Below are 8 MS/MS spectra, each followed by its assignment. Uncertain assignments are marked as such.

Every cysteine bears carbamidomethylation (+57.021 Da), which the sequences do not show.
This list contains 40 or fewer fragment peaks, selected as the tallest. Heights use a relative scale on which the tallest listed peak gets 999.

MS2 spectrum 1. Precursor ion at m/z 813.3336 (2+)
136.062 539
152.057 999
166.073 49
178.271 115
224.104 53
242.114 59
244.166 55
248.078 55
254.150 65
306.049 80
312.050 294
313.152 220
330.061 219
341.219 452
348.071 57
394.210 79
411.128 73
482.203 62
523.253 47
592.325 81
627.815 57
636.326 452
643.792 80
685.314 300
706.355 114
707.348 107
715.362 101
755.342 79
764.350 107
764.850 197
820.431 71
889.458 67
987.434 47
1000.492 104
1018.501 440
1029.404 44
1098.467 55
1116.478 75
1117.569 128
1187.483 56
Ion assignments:
242.114  b3-H3PO4
244.166  y2
313.152  b4-H3PO4
341.219  y3
411.128  b4
592.325  y5
643.792  y11++
685.314  y12-H3PO4++
707.348  y6
764.350  parent-H3PO4++
764.850  parent-H3PO4++ iso1
820.431  y7
889.458  y8-H3PO4
987.434  y8
1018.501  y9-H3PO4
1098.467  y9-H2O
1116.478  y9
1117.569  y10-H3PO4
1187.483  b11-H3PO4
Best match: AST[Phospho]AVES[Phospho]LDNHPPK [probable]; AS[Phospho]TAVES[Phospho]LDNHPPK [outside chance]
Positional isomers that this scan does not fully resolve.
Mass error: -0.5 ppm
Bonds covered: 9 of 13

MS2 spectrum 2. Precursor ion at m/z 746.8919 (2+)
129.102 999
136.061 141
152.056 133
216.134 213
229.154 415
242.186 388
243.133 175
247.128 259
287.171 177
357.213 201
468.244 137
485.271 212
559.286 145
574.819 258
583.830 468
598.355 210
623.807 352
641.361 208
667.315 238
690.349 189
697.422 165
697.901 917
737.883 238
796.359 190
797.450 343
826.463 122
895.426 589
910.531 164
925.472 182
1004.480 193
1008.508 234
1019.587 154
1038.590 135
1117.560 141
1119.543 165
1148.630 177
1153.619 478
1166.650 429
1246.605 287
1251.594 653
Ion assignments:
229.154  y2
242.186  b2
357.213  b3
468.244  b4-NH3
485.271  b4
583.830  b10-H3PO4++
598.355  b5
623.807  b10-H2O++
641.361  y11-H3PO4++
667.315  y5
690.349  y11++
697.422  b6
697.901  parent-H3PO4++
737.883  parent-H2O++
796.359  y6
797.450  y7-H3PO4
826.463  b7
895.426  y7
910.531  y8-H3PO4
1008.508  y8
1038.590  y9-H3PO4
1119.543  y9-NH3
1153.619  y10-H3PO4
1166.650  b10-H3PO4
1246.605  b10-H2O
1251.594  y10
Best match: LKDQIVETRT[Phospho]PI [probable]; LKDQIVET[Phospho]RTPI [outside chance]
Positional isomers that this scan does not fully resolve.
Mass error: -0.4 ppm
Bonds covered: 8 of 11

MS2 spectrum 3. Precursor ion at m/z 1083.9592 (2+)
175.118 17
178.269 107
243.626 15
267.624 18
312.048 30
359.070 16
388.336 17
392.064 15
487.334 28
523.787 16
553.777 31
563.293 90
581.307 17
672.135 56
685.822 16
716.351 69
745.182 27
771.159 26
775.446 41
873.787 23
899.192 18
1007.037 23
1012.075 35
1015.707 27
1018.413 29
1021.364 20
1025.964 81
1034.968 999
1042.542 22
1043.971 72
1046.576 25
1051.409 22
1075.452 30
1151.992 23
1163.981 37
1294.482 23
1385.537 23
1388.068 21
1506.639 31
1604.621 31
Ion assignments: none made
Best match: unknown

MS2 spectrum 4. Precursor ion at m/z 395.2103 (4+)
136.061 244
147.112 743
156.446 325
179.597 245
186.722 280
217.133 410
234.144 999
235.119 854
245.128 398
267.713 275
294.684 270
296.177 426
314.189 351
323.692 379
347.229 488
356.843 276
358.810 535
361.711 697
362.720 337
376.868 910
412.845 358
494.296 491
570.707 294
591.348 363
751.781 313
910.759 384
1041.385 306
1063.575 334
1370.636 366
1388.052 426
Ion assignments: none made
Best match: none found

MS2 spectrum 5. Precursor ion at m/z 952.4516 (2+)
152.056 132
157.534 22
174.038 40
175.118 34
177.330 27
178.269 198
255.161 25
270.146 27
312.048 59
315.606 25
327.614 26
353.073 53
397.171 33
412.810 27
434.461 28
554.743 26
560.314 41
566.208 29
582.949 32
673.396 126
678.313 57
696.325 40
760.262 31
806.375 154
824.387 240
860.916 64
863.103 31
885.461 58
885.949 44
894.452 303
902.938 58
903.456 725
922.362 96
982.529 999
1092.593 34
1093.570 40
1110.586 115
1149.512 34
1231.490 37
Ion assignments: none made
Best match: unassigned

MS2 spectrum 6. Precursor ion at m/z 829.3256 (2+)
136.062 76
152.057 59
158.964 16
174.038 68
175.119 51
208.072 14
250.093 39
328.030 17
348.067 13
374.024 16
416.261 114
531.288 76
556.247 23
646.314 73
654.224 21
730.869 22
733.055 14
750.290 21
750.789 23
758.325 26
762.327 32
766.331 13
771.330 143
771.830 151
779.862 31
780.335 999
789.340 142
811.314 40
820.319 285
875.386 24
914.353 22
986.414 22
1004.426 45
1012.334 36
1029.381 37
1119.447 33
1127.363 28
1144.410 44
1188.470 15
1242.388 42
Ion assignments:
175.119  y1
416.261  y3
531.288  y4
556.247  b6-H3PO4
646.314  y5
654.224  b6
750.290  y12++
750.789  y12++ iso1
780.335  parent-H3PO4++
820.319  parent-H2O++
875.386  y7
914.353  b9-H3PO4
986.414  y8-H2O
1004.426  y8
1012.334  b9
1029.381  b10-H3PO4
1119.447  y9
1127.363  b10
1144.410  b11-H3PO4
1188.470  y10-H3PO4
1242.388  b11
Best match: GTGRS[Phospho]DENDDDLQR [probable]; GT[Phospho]GRSDENDDDLQR [outside chance]
Positional isomers that this scan does not fully resolve.
Mass error: -0.6 ppm
Bonds covered: 8 of 13

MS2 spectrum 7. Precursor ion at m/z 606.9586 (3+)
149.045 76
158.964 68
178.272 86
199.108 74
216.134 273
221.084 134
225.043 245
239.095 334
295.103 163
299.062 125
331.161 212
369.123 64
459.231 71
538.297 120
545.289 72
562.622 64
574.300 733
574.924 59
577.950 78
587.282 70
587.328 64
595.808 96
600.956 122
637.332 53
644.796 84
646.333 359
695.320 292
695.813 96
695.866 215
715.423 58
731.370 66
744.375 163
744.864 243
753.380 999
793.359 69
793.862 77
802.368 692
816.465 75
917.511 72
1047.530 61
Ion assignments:
199.108  b2-NH3
216.134  b2
331.161  b3
459.231  y4-H3PO4
538.297  y10-H3PO4++
574.300  parent-H3PO4+++
577.950  y15+++
587.282  y10++
587.328  y5-H3PO4
595.808  y11-H3PO4++
600.956  parent-H2O+++
644.796  y11++
646.333  y12-H3PO4++
695.320  y12++
695.813  y12++ iso1
695.866  y13-H3PO4++
715.423  y6-H3PO4
753.380  y14-H3PO4++
793.359  y14-H2O++
793.862  y14-NH3++
802.368  y14++
816.465  y7-H3PO4
917.511  y8-H3PO4
Best match: SKDVTDSATTKKS[Phospho]NTR [favoured]; SKDVTDSATTKKSNT[Phospho]R [outside chance]
Positional isomers that this scan does not fully resolve.

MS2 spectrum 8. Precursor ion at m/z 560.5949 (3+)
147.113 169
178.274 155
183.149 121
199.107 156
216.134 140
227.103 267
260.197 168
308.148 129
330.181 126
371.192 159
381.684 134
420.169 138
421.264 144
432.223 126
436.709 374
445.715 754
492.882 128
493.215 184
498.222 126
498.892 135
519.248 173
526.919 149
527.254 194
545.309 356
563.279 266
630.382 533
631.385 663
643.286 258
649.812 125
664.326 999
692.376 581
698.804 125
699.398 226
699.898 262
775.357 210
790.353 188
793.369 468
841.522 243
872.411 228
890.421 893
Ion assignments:
147.113  y1
199.107  b2-NH3
216.134  b2
227.103  PE internal
432.223  b4-H3PO4
436.709  y8-H2O++
445.715  y8++
519.248  y9++
545.309  b5-H3PO4
563.279  y5
643.286  b5
664.326  y6
692.376  b6-H3PO4
775.357  y7-H2O
790.353  b6
793.369  y7
872.411  y8-H2O
890.421  y8
Best match: SKS[Phospho]FIFPETSNQSK [favoured]; S[Phospho]KSFIFPETSNQSK [outside chance]
Positional isomers that this scan does not fully resolve.

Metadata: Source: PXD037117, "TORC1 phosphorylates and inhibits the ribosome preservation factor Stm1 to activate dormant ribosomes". Species listed for the study: Saccharomyces cerevisiae and Homo sapiens. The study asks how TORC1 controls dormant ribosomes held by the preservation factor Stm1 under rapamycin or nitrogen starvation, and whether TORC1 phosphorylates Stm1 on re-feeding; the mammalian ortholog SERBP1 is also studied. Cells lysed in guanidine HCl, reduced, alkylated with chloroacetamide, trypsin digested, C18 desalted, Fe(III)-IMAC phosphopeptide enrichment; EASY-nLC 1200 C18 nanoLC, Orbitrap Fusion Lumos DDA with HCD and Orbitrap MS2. Instrument: Orbitrap Fusion Lumos.